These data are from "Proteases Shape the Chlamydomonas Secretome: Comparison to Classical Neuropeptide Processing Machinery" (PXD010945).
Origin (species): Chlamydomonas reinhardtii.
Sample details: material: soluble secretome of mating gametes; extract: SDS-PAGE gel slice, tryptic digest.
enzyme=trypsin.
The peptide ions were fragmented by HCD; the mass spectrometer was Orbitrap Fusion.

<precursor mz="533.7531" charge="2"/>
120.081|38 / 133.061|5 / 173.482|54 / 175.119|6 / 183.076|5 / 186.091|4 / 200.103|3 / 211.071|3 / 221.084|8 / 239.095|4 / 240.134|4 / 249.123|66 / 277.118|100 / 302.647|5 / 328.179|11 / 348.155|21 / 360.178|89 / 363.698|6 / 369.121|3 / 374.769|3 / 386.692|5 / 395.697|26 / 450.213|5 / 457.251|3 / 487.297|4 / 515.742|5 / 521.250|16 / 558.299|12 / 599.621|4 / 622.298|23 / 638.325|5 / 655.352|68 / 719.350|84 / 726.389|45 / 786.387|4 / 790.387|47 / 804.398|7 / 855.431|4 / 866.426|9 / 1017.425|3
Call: FEAPTAQM(+15.99)R
Confidence: very strong, 99%
Modifications: oxidation on M8
Precursor error: +0.3 ppm
Bonds covered: 6 of 8
Marked peaks:
120.081|38 = imm(F) / 133.061|5 = ? / 173.482|54 = ? / 175.119|6 = y1 / 183.076|5 = ? / 186.091|4 = ? / 200.103|3 = int. AQ / 211.071|3 = ? / 221.084|8 = ? / 239.095|4 = ? / 240.134|4 = ? / 249.123|66 = a2 / 277.118|100 = b2 / 302.647|5 = y5-18(2+) / 328.179|11 = y6-64(2+) / 348.155|21 = b3 / 360.178|89 = y6(2+) / 363.698|6 = y7-64(2+) / 369.121|3 = ? / 374.769|3 = ? / 386.692|5 = y7-18(2+) / 395.697|26 = y7(2+) / 450.213|5 = y3 / 457.251|3 = y4-64 / 487.297|4 = ? / 515.742|5 = ? / 521.250|16 = y4 / 558.299|12 = y5-64 / 599.621|4 = ? / 622.298|23 = y5 / 638.325|5 = ? / 655.352|68 = y6-64 / 719.350|84 = y6 / 726.389|45 = y7-64 / 786.387|4 = ? / 790.387|47 = y7 / 804.398|7 = ? / 855.431|4 = y8-64 / 866.426|9 = ? / 1017.425|3 = ?